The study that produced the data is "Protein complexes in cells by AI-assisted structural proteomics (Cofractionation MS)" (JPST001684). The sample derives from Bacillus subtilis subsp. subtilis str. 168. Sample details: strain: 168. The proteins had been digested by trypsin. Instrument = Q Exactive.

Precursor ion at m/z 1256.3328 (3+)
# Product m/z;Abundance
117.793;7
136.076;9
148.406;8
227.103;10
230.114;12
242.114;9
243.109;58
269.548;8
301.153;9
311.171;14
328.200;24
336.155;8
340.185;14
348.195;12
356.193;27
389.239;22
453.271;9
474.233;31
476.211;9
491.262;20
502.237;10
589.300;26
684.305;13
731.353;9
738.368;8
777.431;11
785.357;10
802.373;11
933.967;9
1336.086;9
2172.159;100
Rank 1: AGNLYTQAASATAYLVPEILSIEEDKLQQFILEK
Posterior probability: 60%
Other candidates: other, 40%
Peaks accounted for:
136.08	immonium Y
227.10	int PE
230.11	int TQ
243.11	b3
301.15	int TQA
328.20	a4
336.16	int TAY
340.19	int PEI
356.19	b4
389.24	y3
453.27	int PEIL
502.24	b5-NH3
802.37	b8-NH3
2172.16	y18